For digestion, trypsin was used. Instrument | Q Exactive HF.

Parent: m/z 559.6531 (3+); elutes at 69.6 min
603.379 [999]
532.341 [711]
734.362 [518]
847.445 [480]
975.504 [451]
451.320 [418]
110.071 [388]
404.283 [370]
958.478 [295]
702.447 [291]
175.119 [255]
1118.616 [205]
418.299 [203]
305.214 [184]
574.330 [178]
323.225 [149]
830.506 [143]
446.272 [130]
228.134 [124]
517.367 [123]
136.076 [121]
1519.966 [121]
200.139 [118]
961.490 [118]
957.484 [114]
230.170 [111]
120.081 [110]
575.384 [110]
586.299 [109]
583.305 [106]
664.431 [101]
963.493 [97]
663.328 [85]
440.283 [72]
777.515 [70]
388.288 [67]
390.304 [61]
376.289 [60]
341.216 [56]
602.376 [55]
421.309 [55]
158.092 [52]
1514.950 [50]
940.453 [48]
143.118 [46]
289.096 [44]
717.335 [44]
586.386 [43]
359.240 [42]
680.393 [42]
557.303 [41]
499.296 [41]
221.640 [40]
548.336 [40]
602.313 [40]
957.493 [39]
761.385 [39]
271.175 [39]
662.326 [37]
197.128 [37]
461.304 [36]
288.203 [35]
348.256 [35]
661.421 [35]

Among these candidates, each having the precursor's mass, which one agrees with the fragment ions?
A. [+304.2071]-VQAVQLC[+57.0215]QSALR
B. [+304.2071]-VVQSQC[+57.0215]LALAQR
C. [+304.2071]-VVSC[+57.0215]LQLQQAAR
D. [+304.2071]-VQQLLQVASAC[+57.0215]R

[+304.2071]-VQAVQLC[+57.0215]QSALR, option A.

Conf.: confident
Peak identities:
y1	175.119
y2	288.203
y3	359.240
y4	446.272
y5	574.330
y6	734.362
y7	847.445
y8	975.504
b1	404.283
b2	532.341
b3	603.379
b4	702.447
b5	830.506
y1-17	158.092
y2-17	271.175
y5-17	557.303
y6-17	717.335
y8-18	957.493
y8-17	958.478
a1	376.289
a3	575.384
internal-VQ-28	200.139
internal-VQ	228.134
internal-C[+57.0215]Q	289.096
internal-VQL	341.216
tag ion	305.214